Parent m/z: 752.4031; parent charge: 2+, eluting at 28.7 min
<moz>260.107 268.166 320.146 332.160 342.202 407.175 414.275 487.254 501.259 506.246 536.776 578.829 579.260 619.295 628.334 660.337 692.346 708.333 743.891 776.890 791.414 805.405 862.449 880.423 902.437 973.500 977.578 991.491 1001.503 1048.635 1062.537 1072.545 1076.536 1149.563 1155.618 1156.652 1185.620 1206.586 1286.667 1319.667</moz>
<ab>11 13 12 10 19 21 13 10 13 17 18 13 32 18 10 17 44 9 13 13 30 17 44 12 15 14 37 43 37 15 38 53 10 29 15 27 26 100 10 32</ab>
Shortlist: {"ALLGSAEAVLSDETK": "very likely, 90%"}
PTMs: none; Theoretical neutral mass: 1502.7828 Da; Precursor error: +5.9 ppm; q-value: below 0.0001; Source protein: Universal stress family protein (MXAN_7164, Q1CWE6); Position in protein: 61-75; Residues the ladder does not order: A1-L2, S11-K15
Peak identities: {"1206.586": "y12", "692.346": "y6", "862.449": "y8", "991.491": "y9", "1062.537": "y10", "1319.667": "y13", "579.260": "y5", "791.414": "y7", "1149.563": "y11", "660.337": "y13 2+", "743.891": "precursor-NH3 2+"}

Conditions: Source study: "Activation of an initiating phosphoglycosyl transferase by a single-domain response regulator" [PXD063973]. organism=Myxococcus xanthus DK 1622. Conditions of this sample: strain: DK1622 background; material: cells. Proteins were cut into peptides with trypsin. Peptides were fragmented with HCD and the spectra were recorded on Orbitrap Exploris 480.